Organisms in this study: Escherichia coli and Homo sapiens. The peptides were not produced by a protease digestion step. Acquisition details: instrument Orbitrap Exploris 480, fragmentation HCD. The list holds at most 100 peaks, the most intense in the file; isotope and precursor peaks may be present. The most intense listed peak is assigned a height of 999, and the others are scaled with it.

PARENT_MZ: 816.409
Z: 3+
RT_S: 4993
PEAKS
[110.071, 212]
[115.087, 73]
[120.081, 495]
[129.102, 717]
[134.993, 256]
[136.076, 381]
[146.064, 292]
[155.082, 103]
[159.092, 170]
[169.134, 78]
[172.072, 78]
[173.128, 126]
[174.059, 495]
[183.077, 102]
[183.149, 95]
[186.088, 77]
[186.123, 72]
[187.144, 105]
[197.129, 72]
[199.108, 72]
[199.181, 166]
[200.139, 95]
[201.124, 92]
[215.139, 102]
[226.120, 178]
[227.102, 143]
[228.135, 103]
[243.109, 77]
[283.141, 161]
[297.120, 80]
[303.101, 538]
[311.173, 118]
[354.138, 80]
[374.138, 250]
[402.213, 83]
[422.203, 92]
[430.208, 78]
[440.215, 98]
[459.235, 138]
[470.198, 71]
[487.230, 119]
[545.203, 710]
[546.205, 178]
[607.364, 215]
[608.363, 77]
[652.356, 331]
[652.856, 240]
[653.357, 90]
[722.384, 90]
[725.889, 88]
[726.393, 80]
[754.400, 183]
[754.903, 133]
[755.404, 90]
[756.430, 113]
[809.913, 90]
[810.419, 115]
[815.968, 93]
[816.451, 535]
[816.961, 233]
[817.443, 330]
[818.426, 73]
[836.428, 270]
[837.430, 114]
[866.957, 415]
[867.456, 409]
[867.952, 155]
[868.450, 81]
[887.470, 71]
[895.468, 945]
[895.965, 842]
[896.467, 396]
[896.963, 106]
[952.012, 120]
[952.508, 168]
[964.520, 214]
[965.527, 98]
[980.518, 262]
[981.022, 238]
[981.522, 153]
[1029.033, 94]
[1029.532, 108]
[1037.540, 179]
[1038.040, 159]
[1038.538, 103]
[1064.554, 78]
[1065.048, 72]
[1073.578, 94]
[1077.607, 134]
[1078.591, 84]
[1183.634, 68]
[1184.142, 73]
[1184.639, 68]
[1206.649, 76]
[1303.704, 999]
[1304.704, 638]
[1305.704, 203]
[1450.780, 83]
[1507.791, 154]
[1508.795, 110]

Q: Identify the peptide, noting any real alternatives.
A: [+42.0106]-MEANGLGPQGFPELKNDTFLRA (near certain)

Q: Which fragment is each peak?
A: imm(F) at 120.081; a1 at 146.064; GP internal at 155.082; NG internal at 172.072; b1 at 174.059; AN internal at 186.088; PE-CO internal at 199.108; PQ internal at 226.120; PE internal at 227.102; GLG internal at 228.135; ANG internal at 243.109; GPQ internal at 283.141; b2 at 303.101; b3 at 374.138; PQGF internal at 430.208; b5 at 545.203; b5+i at 546.205; y11^2 at 652.356; y11^2+i at 652.856; y11^2+2i at 653.357; y6 at 722.384; y12^2 at 725.889; y12^2+i at 726.393; y13^2 at 754.400; y13^2+i at 754.903; y13^2+2i at 755.404; y14-NH3^2 at 809.913; y14-NH3^2+i at 810.419; y14^2 at 818.426; y7 at 836.428; y7+i at 837.430; y15^2 at 866.957; y15^2+i at 867.456; y15^2+2i at 867.952; y15^2+3i at 868.450; y16^2 at 895.468; y16^2+i at 895.965; y16^2+2i at 896.467; y16^2+3i at 896.963; y17^2 at 952.012; y17^2+i at 952.508; y8 at 964.520; y8+i at 965.527; y18^2 at 980.518; y18^2+i at 981.022; y18^2+2i at 981.522; y19-NH3^2 at 1029.033; y19-NH3^2+i at 1029.532; y19^2 at 1037.540; y19^2+i at 1038.040; y19^2+2i at 1038.538; y20-NH3^2 at 1064.554; y20-NH3^2+i at 1065.048; y9 at 1077.607; y10 at 1206.649; y11 at 1303.704; y11+i at 1304.704; y11+2i at 1305.704; y12 at 1450.780; y13 at 1507.791; y13+i at 1508.795

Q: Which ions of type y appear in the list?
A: y6, y7, y8, y9, y10, y11, y12, y13, y14, y15, y16, y17, y18 and y19.